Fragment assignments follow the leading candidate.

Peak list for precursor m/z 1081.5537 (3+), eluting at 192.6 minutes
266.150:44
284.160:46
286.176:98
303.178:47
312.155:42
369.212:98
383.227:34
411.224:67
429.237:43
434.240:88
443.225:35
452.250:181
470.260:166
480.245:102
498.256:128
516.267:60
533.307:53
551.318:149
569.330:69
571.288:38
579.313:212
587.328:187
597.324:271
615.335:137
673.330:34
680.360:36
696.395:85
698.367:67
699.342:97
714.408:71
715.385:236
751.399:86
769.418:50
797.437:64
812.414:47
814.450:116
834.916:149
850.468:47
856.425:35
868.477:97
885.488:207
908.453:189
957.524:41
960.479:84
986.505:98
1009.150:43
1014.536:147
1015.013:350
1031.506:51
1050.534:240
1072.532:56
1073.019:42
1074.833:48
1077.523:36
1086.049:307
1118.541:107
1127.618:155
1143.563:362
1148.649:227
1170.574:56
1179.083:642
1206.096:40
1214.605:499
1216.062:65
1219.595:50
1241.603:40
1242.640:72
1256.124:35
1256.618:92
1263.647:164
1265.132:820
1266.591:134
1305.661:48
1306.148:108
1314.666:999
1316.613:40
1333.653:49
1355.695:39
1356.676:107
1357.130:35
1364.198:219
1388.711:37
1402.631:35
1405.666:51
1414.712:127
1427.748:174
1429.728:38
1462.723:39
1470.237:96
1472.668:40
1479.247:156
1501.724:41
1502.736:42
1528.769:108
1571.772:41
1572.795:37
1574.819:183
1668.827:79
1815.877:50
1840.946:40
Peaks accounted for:
y2 +QR: 303.178
y5 +GNI: 587.328
y6 +Q: 715.385
y7 +V: 814.450
y8 +A: 885.488
y9 +E: 1014.536
y10 +L: 1127.618
y11 +D: 1242.640
y12 +N: 1356.676
y14 +SQ: 1571.772
y15 +P: 1668.827
y15++: 834.916
y16 +F: 1815.877
y16++: 908.453
y17++ +R: 986.505
y18++ +G: 1015.013
y19++ +A: 1050.534
y20++ +A: 1086.049
y21++ +D: 1143.563
y22++ +A: 1179.083
y24++ +TA: 1265.132
y25++ +V: 1314.666
y26++ +V: 1364.198
y28++ +TT[Formyl]: 1479.247
y29++ +V: 1528.769
b3 +SVV: 286.176
b5 +TT[Formyl]: 516.267
b6 +V: 615.335
b7 +V: 714.408
b10 +TAA: 957.524
b15: 1427.748
b16 +F: 1574.819
y6-NH3: 698.367
y20-NH3++: 1077.523
y24-NH3++: 1256.618
y25-H2O++: 1305.661
y25-NH3++: 1306.148
y26-NH3++: 1355.695
y28-H2O++: 1470.237
b4-H2O: 369.212
b5-H2O: 498.256
b6-H2O: 597.324
b7-H2O: 696.395
b8-H2O: 797.437
b9-H2O: 868.477
b23-H2O++: 1170.574
b24-H2O++: 1206.096
b25-NH3++: 1256.124
b28-NH3++: 1405.666
internal VVTT[Formyl]: 429.237
Best match: SVVTT[Formyl]VVTAADAAGRFPSQNDLEAVQGNIQR [0.50] or SVVT[Formyl]TVVTAADAAGRFPSQNDLEAVQGNIQR [0.35]
Neutral mass: 3241.639 Da

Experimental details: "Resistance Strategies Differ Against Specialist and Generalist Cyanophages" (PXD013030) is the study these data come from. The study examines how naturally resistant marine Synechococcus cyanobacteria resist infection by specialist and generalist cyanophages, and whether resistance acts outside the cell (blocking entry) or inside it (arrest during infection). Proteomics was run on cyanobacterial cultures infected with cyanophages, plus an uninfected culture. Proteins were proteolysed with trypsin. Mass spectrometer Q Exactive, fragmentation HCD.